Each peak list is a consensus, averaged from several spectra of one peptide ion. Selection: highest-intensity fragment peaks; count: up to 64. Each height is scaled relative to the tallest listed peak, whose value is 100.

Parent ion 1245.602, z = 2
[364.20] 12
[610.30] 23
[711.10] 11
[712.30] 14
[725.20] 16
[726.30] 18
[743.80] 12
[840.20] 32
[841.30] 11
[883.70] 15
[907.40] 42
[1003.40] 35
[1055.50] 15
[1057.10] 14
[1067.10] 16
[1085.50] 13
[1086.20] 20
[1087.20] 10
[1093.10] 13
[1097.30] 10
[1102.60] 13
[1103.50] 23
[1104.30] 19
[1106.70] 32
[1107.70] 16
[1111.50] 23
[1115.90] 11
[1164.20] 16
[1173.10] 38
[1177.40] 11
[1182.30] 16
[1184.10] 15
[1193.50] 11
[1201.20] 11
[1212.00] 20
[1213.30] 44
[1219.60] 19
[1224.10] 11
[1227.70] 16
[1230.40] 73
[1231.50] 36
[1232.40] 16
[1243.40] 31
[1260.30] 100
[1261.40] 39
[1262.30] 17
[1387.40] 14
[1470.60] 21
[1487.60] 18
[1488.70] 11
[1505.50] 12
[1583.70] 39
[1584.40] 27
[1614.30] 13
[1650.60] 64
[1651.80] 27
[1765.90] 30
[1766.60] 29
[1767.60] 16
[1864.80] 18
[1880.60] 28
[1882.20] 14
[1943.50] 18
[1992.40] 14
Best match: HMLVEDDYTRPPEPVYSTVNK
Confidence: 99%
PTMs: none
Elemental formula: C110H168N28O36S
Theoretical neutral mass: 2489.1897 Da
Share of listed intensity explained: 51%
Protein: Disks large homolog 2 (Dlg2, Q63622)
Residues: 333-353
Organism: Rattus norvegicus
Peaks accounted for: y_6 (711.10), y_8 (907.40), y_11 (1230.40), y_13 (1487.60), y_14 (1650.60), y_15 (1765.90), y_16 (1880.60), y_19++ (1111.50), b_5 (610.30), b_6 (725.20), b_7 (840.20), b_8 (1003.40), b_10 (1260.30), b_13 (1583.70), y_13-NH3 (1470.60), y_19-H2O++ (1102.60), b_3-H2O (364.20), b_9-H2O (1086.20), b_10-NH3 (1243.40), b_7 13C (841.30), b_9-H2O 13C (1087.20), y_11 13C (1231.50), b_10 13C (1261.40), y_13 13C (1488.70)

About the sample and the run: Derived from Rattus norvegicus. Fragmented by CID. Low-resolution MS/MS; allow 0.5 m/z on fragment masses.